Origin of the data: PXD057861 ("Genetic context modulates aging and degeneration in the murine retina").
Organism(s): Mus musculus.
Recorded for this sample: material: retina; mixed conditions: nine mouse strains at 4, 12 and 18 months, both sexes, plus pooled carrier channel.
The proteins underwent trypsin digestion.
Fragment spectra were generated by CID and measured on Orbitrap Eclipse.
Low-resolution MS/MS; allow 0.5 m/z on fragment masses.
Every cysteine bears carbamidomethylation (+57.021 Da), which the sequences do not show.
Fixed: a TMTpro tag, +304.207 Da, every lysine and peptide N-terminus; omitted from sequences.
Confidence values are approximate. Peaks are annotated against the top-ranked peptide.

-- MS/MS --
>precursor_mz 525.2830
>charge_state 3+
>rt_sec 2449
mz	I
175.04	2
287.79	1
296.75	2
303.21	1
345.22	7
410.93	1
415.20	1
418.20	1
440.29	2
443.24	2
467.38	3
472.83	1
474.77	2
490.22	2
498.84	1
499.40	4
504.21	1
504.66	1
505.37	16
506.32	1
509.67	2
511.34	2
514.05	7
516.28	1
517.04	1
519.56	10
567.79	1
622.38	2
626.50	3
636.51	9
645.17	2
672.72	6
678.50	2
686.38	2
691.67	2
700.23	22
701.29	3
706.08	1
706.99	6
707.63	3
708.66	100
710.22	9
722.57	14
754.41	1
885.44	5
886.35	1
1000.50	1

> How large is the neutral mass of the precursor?
Applying (m/z − 1.00728) × 3 yields 1572.827 Da.

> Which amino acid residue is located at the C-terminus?
Arginine, symbol R.

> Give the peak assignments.
| m/z | ion |
|---|---|
| 440.29 | y(3) |
| 626.50 | y(4) |
| 885.44 | y(6) |
| 345.22 | b(3)++ |
| 474.77 | b(5)++ |
| 636.51 | b(7)++ |
| 700.23 | b(8)++ |
| 467.38 | b(8)+++ |
| 519.56 | precursor-H2O+++ |
| 886.35 | y(6) isotope |

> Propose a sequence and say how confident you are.
IRDMQWHQR
Confidence in the match: almost certain, 99%
Runners-up: none

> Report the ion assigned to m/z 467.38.
What appears at m/z 467.38 is b(8)+++, namely the first 8 residues (IRDMQWHQ), charge 3+.

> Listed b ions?
b3, b5, b7 and b8.

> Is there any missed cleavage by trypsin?
1 missed: after R2.

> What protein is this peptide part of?
Beta-crystallin B2 (Crybb2, P62696), residues 190 to 198.